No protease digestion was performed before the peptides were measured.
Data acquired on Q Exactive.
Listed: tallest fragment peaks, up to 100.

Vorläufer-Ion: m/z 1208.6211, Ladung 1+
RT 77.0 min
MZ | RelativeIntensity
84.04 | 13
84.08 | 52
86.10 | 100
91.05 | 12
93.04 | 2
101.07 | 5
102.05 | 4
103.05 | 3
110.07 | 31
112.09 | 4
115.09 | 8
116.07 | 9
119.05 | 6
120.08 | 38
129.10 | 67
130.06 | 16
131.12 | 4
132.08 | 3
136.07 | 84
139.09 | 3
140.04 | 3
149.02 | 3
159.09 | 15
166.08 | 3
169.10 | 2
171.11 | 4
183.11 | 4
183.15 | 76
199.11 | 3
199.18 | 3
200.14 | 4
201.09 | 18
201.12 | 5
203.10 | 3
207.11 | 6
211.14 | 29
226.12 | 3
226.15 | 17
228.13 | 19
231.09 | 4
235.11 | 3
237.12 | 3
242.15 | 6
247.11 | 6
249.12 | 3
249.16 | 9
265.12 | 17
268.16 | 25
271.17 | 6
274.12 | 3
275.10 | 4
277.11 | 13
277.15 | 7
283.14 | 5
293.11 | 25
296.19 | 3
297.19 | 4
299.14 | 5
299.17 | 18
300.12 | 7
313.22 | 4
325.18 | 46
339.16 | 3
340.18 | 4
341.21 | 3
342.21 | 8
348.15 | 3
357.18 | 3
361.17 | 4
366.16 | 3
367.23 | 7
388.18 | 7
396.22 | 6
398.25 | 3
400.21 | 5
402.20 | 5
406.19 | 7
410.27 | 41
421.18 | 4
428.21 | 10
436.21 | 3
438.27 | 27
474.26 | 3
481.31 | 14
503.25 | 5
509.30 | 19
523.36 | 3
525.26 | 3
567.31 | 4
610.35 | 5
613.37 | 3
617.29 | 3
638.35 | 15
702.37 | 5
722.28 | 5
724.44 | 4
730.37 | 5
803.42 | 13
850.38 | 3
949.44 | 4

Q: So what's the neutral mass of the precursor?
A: Taking the proton mass 1.00728 off the m/z and then multiplying by 1 gives 1207.614 Da.

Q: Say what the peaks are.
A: 84.04 -> immonium E-H2O, 86.10 -> immonium L/I, 102.05 -> a1, 120.08 -> immonium F, 136.07 -> immonium Y, 166.08 -> y1, 228.13 -> int IGG, 242.15 -> int GLA, 265.12 -> a2, 268.16 -> int PIG, 277.11 -> y2-H2O, 293.11 -> b2, 299.17 -> int GGLA, 325.18 -> int PIGG, 341.21 -> int IGGL, 348.15 -> y3-H2O, 366.16 -> y3, 406.19 -> b3, 438.27 -> int PIGGL, 503.25 -> b4, 509.30 -> int PIGGLA, 702.37 -> a7, 730.37 -> b7, 803.42 -> y8

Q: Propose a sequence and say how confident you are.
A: EYLPIGGLAEF, high